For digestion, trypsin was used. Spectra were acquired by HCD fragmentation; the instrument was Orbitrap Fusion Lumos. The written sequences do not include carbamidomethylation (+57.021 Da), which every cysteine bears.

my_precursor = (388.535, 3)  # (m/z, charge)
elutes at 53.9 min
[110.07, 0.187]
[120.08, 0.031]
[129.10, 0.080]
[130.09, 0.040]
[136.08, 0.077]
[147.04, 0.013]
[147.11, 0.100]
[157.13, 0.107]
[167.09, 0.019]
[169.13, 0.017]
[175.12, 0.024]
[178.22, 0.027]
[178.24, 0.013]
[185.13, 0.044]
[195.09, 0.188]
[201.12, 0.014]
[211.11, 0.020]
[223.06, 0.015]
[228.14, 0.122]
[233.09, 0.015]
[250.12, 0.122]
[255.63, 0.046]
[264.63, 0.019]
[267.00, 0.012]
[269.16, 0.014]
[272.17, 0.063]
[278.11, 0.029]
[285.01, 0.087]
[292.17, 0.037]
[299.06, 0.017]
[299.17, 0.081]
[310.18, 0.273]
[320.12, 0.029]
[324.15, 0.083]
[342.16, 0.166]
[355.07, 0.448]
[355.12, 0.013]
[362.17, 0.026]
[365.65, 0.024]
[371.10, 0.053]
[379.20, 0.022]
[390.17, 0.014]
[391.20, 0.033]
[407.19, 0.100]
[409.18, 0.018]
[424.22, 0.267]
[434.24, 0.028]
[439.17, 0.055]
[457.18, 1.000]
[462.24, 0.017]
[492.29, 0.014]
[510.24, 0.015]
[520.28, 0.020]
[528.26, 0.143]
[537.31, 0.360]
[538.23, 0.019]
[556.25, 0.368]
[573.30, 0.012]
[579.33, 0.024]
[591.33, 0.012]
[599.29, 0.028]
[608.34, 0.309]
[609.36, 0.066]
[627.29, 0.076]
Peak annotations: y1+ 147.11 | y2+ 310.18 | y3+ 424.22 | y4+ 537.31 | y4++ 269.16 | y5+ 608.34 | b2+ 195.09 | b3+ 342.16 | b4+ 457.18 | b5+ 556.25 | b6+ 627.29 | y1-H2O+ 129.10 | y1-NH3+ 130.09 | y2-H2O+ 292.17 | y3-NH3+ 407.19 | y4-NH3+ 520.28 | b3-H2O+ 324.15 | b4-H2O+ 439.17 | a2+ 167.09 | a5+ 528.26 | a6+ 599.29 | internal AL-CO 157.13 | internal AL 185.13 | internal LN 228.14 | internal NY-CO 250.12 | internal NY 278.11 | internal ALN 299.17 | internal GFD 320.12 | internal FDV 362.17 | internal LNY 391.20 | internal ALNY 462.24 | Imm-H 110.07 | Imm-F 120.08 | Imm-Y 136.08
Best match: HGFDVALNYK
Chance of being right: 0.99
Mods: none | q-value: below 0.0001 | Residues the ladder does not order: H1-G2